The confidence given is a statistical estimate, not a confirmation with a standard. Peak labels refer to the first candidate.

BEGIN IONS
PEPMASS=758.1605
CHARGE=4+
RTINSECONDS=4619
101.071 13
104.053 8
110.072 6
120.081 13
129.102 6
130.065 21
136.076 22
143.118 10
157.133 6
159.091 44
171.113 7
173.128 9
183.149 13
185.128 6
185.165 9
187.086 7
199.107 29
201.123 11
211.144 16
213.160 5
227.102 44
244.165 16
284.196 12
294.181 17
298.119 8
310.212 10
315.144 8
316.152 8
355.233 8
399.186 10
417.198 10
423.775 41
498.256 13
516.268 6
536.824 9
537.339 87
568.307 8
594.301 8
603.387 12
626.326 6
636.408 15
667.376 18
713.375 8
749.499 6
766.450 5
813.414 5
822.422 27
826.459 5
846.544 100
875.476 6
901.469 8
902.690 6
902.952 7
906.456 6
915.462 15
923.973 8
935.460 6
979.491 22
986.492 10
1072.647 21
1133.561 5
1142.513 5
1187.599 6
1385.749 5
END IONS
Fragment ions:
y(2): 244.165
y(5): 537.339
y(6): 636.408
y(8): 846.544
y(8)++: 423.775
y(10): 1072.647
y(10)++: 536.824
b(3): 316.152
b(4): 417.198
b(5): 516.268
b(12): 1385.749
b(14)++: 822.422
b(15)++: 915.462
b(16)++: 979.491
y(1)-H2O: 129.102
b(4)-H2O: 399.186
b(5)-H2O: 498.256
b(14)-H2O++: 813.414
b(15)-H2O++: 906.456
internal-TV-CO: 173.128
internal-PL-CO: 183.149
internal-LV-CO: 185.165
internal-PE-CO: 199.107
internal-TV: 201.123
internal-PL: 211.144
internal-LV: 213.160
internal-PE: 227.102
internal-VPP: 294.181
internal-PLV: 310.212
internal-WQ: 315.144
internal-PLVPPV: 603.387
imm. Q: 101.071
imm. W: 159.091
Leading candidate: SDLTVKEKEELIEEWQPEPLVPPVPK
Estimated confidence: highly likely, 90%
Molecular formula: C139H221N31O44 | Calculated monoisotopic mass: 3028.6009 Da | Bonds covered: 11 of 25 | Species: Homo sapiens | Neutral mass: 3028.613 Da | Stretches of unproven order: S1-L3, K6-I12, P17-E18, P19-L20, P22-V24, P25-K26

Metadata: organism=Homo sapiens. The digesting enzyme was trypsin. How were the ions fragmented? By HCD.